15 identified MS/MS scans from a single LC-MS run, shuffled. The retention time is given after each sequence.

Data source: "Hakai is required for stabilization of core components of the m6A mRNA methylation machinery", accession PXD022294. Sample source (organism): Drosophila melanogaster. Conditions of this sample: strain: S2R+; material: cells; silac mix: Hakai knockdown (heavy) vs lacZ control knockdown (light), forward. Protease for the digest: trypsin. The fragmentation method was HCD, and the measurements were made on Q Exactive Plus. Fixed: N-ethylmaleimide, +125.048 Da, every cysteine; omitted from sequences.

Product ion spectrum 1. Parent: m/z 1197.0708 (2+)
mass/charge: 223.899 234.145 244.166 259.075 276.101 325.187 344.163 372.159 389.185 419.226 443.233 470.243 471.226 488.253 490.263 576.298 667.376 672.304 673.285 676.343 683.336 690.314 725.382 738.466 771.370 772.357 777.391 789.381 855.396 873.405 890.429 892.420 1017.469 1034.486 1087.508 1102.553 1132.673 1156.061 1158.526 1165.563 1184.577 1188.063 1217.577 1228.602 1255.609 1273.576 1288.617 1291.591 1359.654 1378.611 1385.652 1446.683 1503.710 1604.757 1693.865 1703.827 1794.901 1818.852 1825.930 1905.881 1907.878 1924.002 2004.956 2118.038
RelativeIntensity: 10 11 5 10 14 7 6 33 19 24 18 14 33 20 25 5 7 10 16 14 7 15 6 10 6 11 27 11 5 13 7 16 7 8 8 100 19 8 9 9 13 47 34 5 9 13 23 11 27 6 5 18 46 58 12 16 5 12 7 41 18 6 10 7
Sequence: QM[+15.9949]LVSDVTGSAADPLDTWAGQSK
Confidence: confident, 99%
Other contenders: none in contention
Explained peaks: 234.145 y2, 419.226 y4, 490.263 y5, 676.343 y6, 777.391 y7, 892.420 y8, 1102.553 y10, 1217.577 y11, 1288.617 y12, 1359.654 y13, 1446.683 y14, 1503.710 y15, 1604.757 y16, 1703.827 y17, 1818.852 y18, 1905.881 y19, 2004.956 y20, 2118.038 y21, 276.101 b2, 389.185 b3, 488.253 b4, 690.314 b6, 789.381 b7, 890.429 b8, 1034.486 b10, 1291.591 b13, 259.075 b2-NH3, 325.187 b3-CH4SO, 372.159 b3-NH3, 470.243 b4-H2O, 471.226 b4-NH3, 672.304 b6-H2O, 673.285 b6-NH3, 725.382 b7-CH4SO, 771.370 b7-H2O, 772.357 b7-NH3, 873.405 b8-NH3, 1087.508 b11-H2O, 1273.576 b13-H2O, 1188.063 p-H2O 2+
RT: 120.2 min

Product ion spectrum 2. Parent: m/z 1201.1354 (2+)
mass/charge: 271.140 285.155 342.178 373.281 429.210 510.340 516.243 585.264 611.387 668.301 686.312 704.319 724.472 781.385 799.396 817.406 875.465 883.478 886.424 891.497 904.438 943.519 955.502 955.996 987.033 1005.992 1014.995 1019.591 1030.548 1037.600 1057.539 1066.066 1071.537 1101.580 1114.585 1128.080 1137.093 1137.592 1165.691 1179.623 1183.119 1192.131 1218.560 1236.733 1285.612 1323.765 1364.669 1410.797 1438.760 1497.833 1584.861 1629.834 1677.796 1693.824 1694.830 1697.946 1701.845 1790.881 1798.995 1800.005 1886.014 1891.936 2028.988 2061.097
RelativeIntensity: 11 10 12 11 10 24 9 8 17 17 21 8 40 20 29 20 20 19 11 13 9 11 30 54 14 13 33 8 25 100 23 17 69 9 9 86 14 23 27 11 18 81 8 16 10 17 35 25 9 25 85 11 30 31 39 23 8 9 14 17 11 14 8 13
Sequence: GAAAASSSTISSSSAKPTDITHLIK
Confidence: confident, 99%
Other contenders: none in contention
Explained peaks: 373.281 y3, 510.340 y4, 611.387 y5, 724.472 y6, 1037.600 y9, 1165.691 y10, 1236.733 y11, 1323.765 y12, 1410.797 y13, 1497.833 y14, 1584.861 y15, 1697.946 y16, 1798.995 y17, 1886.014 y18, 943.519 y18 2+, 987.033 y19 2+, 1030.548 y20 2+, 1066.066 y21 2+, 1101.580 y22 2+, 271.140 b4, 342.178 b5, 429.210 b6, 516.243 b7, 704.319 b9, 817.406 b10, 904.438 b11, 1364.669 b16, 1677.796 b19, 1790.881 b20, 1891.936 b21, 2028.988 b22, 1014.995 b22 2+, 1071.537 b23 2+, 1128.080 b24 2+, 1019.591 y9-H2O, 585.264 b8-H2O, 686.312 b9-H2O, 799.396 b10-H2O, 886.424 b11-H2O, 1218.560 b15-H2O, 1005.992 b22-H2O 2+, 1192.131 p-H2O 2+, 285.155 internal-AAAA, 1800.005 y17 13C
RT: 79.0 min

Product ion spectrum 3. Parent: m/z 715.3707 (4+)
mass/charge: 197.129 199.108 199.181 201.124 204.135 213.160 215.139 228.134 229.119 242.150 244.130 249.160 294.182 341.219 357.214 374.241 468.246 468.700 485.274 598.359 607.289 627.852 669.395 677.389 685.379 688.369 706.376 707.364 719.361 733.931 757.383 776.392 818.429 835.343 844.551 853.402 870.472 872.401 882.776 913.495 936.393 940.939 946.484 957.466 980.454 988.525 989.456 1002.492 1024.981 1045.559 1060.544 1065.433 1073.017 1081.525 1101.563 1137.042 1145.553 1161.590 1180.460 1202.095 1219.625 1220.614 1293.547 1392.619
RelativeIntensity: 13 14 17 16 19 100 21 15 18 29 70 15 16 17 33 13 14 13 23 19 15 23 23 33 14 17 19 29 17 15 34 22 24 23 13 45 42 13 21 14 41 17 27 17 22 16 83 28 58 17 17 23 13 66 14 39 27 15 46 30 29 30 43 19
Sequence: LVSGVLQLAPHTHLVLDETCM[+15.9949]QQGK
Confidence: confident, 99%
Other contenders: none in contention
Explained peaks: 204.135 y2, 607.289 y5, 835.343 y6, 936.393 y7, 468.700 y7 2+, 1065.433 y8, 1180.460 y9, 1293.547 y10, 1392.619 y11, 872.401 y14 2+, 940.939 y15 2+, 989.456 y16 2+, 1024.981 y17 2+, 1081.525 y18 2+, 1145.553 y19 2+, 1202.095 y20 2+, 882.776 y23 3+, 213.160 b2, 357.214 b4, 677.389 b13 2+, 733.931 b14 2+, 957.466 y16-CH4SO 2+, 980.454 y16-H2O 2+, 1073.017 y18-NH3 2+, 1137.042 y19-NH3 2+, 201.124 internal-LD-CO, 229.119 internal-LD, 242.150 internal-LQ, 244.130 internal-VSG, 341.219 internal-VLQ, 685.379 internal-PHTHLV
RT: 116.9 min

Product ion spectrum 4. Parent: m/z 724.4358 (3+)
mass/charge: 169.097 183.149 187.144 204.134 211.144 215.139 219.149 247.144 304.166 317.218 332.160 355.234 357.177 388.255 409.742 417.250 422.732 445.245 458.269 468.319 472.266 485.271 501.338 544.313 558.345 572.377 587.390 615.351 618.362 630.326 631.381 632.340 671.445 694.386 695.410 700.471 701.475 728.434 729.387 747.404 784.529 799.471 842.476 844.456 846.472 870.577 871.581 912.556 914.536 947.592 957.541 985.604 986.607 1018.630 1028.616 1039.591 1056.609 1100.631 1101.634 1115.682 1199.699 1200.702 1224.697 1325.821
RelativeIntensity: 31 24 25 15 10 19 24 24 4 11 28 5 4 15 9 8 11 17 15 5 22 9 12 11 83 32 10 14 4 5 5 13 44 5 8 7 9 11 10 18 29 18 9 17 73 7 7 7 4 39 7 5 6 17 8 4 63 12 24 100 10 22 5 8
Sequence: TLFKQEVPIPAYLVAIAIGK
Confidence: confident, 99%
Other contenders: none in contention
Explained peaks: 204.134 y2, 317.218 y3, 388.255 y4, 501.338 y5, 572.377 y6, 671.445 y7, 784.529 y8, 947.592 y9, 1018.630 y10, 1115.682 y11, 558.345 y11 2+, 1325.821 y13, 215.139 b2, 618.362 b5, 747.404 b6, 846.472 b7, 472.266 b8 2+, 1056.609 b9, 1224.697 b11, 694.386 b12 2+, 729.387 b6-H2O, 1039.591 b9-NH3, 187.144 a2, 1028.616 a9, 169.097 internal-PA, 183.149 internal-PI-CO, 211.144 internal-PI, 332.160 internal-PAY, 355.234 internal-VAIA, 357.177 internal-QEV, 445.245 internal-IPAY, 485.271 internal-KQEV, 544.313 internal-PAYLV, 615.351 internal-PAYLVA
Apparently also in the isolation window: VFVDDGLISLIVR (2+), giving 247.144 b2, 587.390 y5, 700.471 y6, 870.577 y8, 985.604 y9, 1100.631 y10, 1199.699 y11
RT: 152.6 min

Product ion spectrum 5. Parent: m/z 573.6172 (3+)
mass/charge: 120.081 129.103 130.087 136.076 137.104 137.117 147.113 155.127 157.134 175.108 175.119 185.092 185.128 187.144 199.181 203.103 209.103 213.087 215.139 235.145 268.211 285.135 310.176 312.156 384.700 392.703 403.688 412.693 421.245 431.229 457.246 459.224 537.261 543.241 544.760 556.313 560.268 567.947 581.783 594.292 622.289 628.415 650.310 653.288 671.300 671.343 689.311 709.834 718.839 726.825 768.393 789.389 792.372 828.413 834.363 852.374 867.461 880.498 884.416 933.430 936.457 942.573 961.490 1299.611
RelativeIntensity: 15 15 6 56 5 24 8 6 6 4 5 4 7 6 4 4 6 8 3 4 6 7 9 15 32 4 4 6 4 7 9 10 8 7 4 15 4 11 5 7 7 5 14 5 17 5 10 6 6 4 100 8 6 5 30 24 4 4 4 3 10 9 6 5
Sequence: ESTDKQYVPDVFYK
Confidence: confident, 99%
Other contenders: none in contention
Explained peaks: 147.113 y1, 310.176 y2, 457.246 y3, 556.313 y4, 671.343 y5, 768.393 y6, 384.700 y6 2+, 867.461 y7, 689.311 b6, 852.374 b7, 129.103 y1-H2O, 130.087 y1-NH3, 543.241 b5-H2O, 671.300 b6-H2O, 834.363 b7-H2O, 933.430 b8-H2O, 185.092 internal-PD-CO, 213.087 internal-PD, 312.156 internal-VPD, 459.224 internal-PDVF, 622.289 internal-PDVFY, 120.081 immonium F, 136.076 immonium Y
RT: 83.0 min

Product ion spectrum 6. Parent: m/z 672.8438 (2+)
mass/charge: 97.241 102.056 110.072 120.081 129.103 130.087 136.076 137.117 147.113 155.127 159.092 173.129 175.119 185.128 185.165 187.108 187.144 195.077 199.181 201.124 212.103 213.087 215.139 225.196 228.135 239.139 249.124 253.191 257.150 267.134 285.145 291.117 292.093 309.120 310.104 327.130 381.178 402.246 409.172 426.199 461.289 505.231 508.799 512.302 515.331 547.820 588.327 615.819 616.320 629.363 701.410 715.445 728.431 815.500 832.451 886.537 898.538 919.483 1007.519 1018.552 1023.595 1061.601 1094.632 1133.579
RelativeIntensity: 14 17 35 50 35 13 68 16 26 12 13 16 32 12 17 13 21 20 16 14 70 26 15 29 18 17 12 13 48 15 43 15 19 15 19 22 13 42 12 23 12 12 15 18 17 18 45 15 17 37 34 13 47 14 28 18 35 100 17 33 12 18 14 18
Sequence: NPDVSMLWNIR
Confidence: confident, 99%
Other contenders: none in contention
Explained peaks: 175.119 y1, 402.246 y3, 588.327 y4, 701.410 y5, 832.451 y6, 919.483 y7, 1018.552 y8, 1133.579 y9, 615.819 y10 2+, 212.103 b2, 327.130 b3, 426.199 b4, 195.077 b2-NH3, 309.120 b3-H2O, 310.104 b3-NH3, 409.172 b4-NH3, 159.092 immonium W, 616.320 y10 2+ 13C
RT: 123.4 min

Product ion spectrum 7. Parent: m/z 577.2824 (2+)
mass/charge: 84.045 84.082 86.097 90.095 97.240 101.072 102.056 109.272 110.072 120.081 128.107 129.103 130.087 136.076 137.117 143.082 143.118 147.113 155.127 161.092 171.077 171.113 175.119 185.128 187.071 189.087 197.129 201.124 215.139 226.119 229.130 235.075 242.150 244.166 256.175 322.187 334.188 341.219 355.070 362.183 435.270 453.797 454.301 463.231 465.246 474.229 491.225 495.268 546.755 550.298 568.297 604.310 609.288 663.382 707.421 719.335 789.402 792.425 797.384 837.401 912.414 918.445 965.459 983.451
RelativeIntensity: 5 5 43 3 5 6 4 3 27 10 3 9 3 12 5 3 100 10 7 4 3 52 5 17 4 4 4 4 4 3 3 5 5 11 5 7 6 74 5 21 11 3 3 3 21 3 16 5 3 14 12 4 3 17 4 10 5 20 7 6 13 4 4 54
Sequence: AVADDCIPPK
Confidence: confident, 99%
Other contenders: none in contention
Explained peaks: 147.113 y1, 244.166 y2, 341.219 y3, 454.301 y4, 797.384 y6, 912.414 y7, 983.451 y8, 171.113 b2, 242.150 b3, 129.103 y1-H2O, 130.087 y1-NH3, 143.118 a2, 187.071 internal-AD, 84.082 immonium K-NH3, 86.097 immonium L/I
RT: 64.7 min

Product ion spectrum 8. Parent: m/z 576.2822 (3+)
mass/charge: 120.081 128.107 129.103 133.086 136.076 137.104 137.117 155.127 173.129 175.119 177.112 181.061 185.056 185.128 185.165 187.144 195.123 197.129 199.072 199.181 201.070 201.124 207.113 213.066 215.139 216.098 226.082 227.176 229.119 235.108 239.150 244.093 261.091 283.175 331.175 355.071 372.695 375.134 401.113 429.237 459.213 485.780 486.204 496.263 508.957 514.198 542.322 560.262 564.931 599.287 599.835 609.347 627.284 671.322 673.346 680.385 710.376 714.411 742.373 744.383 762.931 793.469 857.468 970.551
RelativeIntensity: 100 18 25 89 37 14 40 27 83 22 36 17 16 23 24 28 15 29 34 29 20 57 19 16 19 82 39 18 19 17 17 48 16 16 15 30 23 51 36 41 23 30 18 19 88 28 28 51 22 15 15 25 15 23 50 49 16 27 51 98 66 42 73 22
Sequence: NEGCDLIIALTHM[+15.9949]R
Confidence: confident, 99%
Other contenders: none in contention
Explained peaks: 175.119 y1, 459.213 y3, 560.262 y4, 673.346 y5, 744.383 y6, 372.695 y6 2+, 857.468 y7, 429.237 y7 2+, 970.551 y8, 485.780 y8 2+, 542.322 y9 2+, 599.835 y10 2+, 742.373 y12 2+, 244.093 b2, 496.263 y4-CH4SO, 609.347 y5-CH4SO, 680.385 y6-CH4SO, 793.469 y7-CH4SO, 710.376 y12-CH4SO 2+, 226.082 b2-H2O, 216.098 a2, 401.113 internal-GCD, 514.198 internal-GCDL
RT: 132.9 min

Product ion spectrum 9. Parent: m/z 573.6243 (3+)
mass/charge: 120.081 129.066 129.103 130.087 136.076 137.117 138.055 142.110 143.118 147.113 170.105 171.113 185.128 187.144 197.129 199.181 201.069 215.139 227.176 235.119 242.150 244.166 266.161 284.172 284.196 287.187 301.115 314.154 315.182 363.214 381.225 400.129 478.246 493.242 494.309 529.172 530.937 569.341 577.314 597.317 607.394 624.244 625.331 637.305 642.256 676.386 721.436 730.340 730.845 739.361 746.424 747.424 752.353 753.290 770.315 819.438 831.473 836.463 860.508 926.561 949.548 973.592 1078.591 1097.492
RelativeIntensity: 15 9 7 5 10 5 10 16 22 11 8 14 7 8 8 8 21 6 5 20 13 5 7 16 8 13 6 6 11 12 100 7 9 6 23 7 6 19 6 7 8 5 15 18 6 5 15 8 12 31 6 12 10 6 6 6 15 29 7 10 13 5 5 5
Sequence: AGLCGNELDNLLPHK
Confidence: confident, 99%
Other contenders: none in contention
Explained peaks: 147.113 y1, 284.172 y2, 381.225 y3, 494.309 y4, 607.394 y5, 721.436 y6, 836.463 y7, 949.548 y8, 1078.591 y9, 625.331 y11 2+, 739.361 y12 2+, 493.242 y12 3+, 530.937 y13 3+, 129.066 b2, 242.150 b3, 770.315 b7, 129.103 y1-H2O, 130.087 y1-NH3, 266.161 y2-H2O, 363.214 y3-H2O, 819.438 y7-NH3, 730.845 y12-NH3 2+, 624.244 b6-NH3, 753.290 b7-NH3, 143.118 internal-GL-CO, 171.113 internal-GL, 199.181 internal-LL-CO, 227.176 internal-LL, 235.119 internal-PH, 301.115 internal-GNE, 400.129 internal-CGN, 529.172 internal-CGNE
RT: 121.6 min

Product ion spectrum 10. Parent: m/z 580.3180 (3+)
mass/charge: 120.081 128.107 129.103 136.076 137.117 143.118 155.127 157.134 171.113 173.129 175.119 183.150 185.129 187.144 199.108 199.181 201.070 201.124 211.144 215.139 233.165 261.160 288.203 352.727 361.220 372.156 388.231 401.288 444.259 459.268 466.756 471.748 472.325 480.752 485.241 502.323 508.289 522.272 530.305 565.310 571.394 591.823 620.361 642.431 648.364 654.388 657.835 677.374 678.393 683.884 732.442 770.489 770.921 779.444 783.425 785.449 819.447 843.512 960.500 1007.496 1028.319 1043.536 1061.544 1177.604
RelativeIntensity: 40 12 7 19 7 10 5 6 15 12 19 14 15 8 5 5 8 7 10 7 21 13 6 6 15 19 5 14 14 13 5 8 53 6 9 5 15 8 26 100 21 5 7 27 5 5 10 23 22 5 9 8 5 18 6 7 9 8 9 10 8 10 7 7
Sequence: TPILHGLCTLGFSVR
Confidence: confident, 99%
Other contenders: none in contention
Explained peaks: 175.119 y1, 361.220 y3, 508.289 y4, 565.310 y5, 678.393 y6, 779.444 y7, 1007.496 y8, 1177.604 y10, 657.835 y11 2+, 770.921 y13 2+, 819.447 y14 2+, 199.108 b2, 732.442 b7, 960.500 b8, 480.752 b8 2+, 1061.544 b9, 471.748 b8-H2O 2+, 1043.536 b9-H2O, 522.272 b9-H2O 2+, 171.113 a2, 183.150 internal-PI-CO, 187.144 internal-TL-CO, 211.144 internal-PI, 215.139 internal-TL, 120.081 immonium F
RT: 131.2 min

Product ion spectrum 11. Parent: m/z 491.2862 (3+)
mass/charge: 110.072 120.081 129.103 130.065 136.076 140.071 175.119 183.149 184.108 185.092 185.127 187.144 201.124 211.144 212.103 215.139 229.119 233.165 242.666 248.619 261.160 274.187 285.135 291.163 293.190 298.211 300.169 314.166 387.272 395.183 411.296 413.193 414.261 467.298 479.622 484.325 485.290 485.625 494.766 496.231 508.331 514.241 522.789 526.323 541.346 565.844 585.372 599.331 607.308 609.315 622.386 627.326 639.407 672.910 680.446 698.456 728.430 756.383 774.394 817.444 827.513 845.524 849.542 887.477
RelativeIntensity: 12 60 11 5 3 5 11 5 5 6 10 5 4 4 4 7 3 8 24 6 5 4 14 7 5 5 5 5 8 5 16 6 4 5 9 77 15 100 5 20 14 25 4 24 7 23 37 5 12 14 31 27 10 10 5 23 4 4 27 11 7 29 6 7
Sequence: HFQTIFLTPLVR
Confidence: confident, 99%
Other contenders: none in contention
Explained peaks: 175.119 y1, 274.187 y2, 387.272 y3, 484.325 y4, 242.666 y4 2+, 585.372 y5, 293.190 y5 2+, 698.456 y6, 845.524 y7, 285.135 b2, 413.193 b3, 514.241 b4, 627.326 b5, 314.166 b5 2+, 774.394 b6, 887.477 b7, 494.766 b8 2+, 467.298 y4-NH3, 680.446 y6-H2O, 827.513 y7-H2O, 414.261 y7-H2O 2+, 395.183 b3-H2O, 496.231 b4-H2O, 248.619 b4-H2O 2+, 609.315 b5-H2O, 756.383 b6-H2O, 599.331 a5, 183.149 internal-PL-CO, 187.144 internal-TI-CO, 211.144 internal-PL, 215.139 internal-TI, 233.165 internal-IF-CO, 261.160 internal-IF, 110.072 immonium H, 120.081 immonium F
RT: 118.9 min

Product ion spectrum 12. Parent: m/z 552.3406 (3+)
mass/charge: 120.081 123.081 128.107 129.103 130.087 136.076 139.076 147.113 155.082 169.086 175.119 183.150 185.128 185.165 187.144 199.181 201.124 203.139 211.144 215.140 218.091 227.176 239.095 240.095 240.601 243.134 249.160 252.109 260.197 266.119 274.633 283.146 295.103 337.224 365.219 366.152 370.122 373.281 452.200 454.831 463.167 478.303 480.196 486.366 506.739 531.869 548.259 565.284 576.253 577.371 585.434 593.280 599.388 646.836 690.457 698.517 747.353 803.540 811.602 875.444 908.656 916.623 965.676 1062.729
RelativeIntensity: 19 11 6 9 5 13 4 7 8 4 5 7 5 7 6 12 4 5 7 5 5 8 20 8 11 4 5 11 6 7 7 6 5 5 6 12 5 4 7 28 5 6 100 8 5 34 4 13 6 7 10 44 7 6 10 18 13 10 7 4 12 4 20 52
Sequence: HNNNIPGPLLVLILK
Confidence: confident, 99%
Other contenders: none in contention
Explained peaks: 147.113 y1, 260.197 y2, 373.281 y3, 187.144 y3 2+, 486.366 y4, 585.434 y5, 698.517 y6, 811.602 y7, 908.656 y8, 454.831 y8 2+, 965.676 y9, 1062.729 y10, 531.869 y10 2+, 252.109 b2, 366.152 b3, 480.196 b4, 240.601 b4 2+, 593.280 b5, 747.353 b7, 129.103 y1-H2O, 130.087 y1-NH3, 463.167 b4-NH3, 576.253 b5-NH3, 452.200 a4, 565.284 a5, 155.082 internal-PG, 183.150 internal-IP-CO, 199.181 internal-LL-CO, 211.144 internal-IP, 227.176 internal-LL, 365.219 internal-IPGP, 478.303 internal-PGPLL, 577.371 internal-PGPLLV
RT: 145.5 min

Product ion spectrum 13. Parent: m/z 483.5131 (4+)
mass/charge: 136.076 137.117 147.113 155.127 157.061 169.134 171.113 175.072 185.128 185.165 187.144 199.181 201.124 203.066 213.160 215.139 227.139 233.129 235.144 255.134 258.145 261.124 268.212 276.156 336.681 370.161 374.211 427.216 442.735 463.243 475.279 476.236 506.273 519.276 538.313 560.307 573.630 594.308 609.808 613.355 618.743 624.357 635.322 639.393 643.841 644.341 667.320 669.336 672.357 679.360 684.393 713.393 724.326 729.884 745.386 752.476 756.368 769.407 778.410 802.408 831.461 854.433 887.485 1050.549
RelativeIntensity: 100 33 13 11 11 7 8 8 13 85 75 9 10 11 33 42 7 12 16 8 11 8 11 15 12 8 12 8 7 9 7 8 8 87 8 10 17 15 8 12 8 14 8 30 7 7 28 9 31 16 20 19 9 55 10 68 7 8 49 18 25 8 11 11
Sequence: IVYPTAVHYSKPVAEEK
Confidence: confident, 99%
Other contenders: none in contention
Explained peaks: 147.113 y1, 276.156 y2, 476.236 y4, 672.357 y6, 336.681 y6 2+, 887.485 y8, 1050.549 y9, 594.308 y10 2+, 643.841 y11 2+, 679.360 y12 2+, 729.884 y13 2+, 778.410 y14 2+, 519.276 y14 3+, 573.630 y15 3+, 213.160 b2, 258.145 y2-H2O, 635.322 y11-NH3 2+, 769.407 y14-H2O 2+, 185.165 a2, 171.113 internal-AV, 233.129 internal-YP-CO, 261.124 internal-YP, 506.273 internal-PTAVH, 669.336 internal-PTAVHY, 136.076 immonium Y, 644.341 y11 2+ 13C
RT: 57.7 min

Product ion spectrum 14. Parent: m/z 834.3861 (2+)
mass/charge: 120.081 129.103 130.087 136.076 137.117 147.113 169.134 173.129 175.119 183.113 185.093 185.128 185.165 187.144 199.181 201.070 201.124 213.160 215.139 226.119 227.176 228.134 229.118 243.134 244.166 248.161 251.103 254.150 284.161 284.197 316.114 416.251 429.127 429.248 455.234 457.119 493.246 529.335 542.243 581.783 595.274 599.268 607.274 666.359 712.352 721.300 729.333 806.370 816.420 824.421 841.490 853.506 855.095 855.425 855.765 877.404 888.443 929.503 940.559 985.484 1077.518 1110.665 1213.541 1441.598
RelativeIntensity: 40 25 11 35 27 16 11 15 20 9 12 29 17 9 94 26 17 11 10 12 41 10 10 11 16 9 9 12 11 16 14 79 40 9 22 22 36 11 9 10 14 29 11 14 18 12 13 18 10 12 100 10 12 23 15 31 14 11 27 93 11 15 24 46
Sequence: LICCPEDDIPATK
Confidence: confident, 99%
Other contenders: none in contention
Explained peaks: 147.113 y1, 248.161 y2, 416.251 y4, 529.335 y5, 985.484 y9, 493.246 y9 2+, 1213.541 y10, 607.274 y10 2+, 1441.598 y11, 721.300 y11 2+, 227.176 b2, 455.234 b3, 129.103 y1-H2O, 130.087 y1-NH3, 199.181 a2
RT: 114.0 min

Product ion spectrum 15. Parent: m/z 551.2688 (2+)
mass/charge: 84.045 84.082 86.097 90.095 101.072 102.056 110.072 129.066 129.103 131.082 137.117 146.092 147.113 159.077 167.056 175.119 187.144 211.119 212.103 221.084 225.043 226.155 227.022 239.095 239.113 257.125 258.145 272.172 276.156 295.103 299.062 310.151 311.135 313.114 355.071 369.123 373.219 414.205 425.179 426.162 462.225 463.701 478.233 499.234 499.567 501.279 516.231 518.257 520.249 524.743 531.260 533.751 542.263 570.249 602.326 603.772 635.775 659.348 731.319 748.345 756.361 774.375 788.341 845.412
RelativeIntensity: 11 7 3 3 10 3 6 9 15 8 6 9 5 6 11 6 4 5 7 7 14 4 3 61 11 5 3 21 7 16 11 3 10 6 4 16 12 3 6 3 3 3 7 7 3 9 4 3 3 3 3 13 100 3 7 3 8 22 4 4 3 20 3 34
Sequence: QQADGTQTPR
Confidence: confident, 99%
Other contenders: none in contention
Explained peaks: 175.119 y1, 272.172 y2, 373.219 y3, 501.279 y4, 602.326 y5, 659.348 y6, 774.375 y7, 845.412 y8, 257.125 b2, 756.361 y7-H2O, 414.205 y8-H2O 2+, 478.233 y9-H2O 2+, 239.113 b2-H2O, 310.151 b3-H2O, 311.135 b3-NH3, 425.179 b4-H2O, 426.162 b4-NH3, 101.072 a1, 542.263 p-H2O 2+, 131.082 internal-GT-CO, 159.077 internal-GT, 84.045 immonium Q-NH3
RT: 11.4 min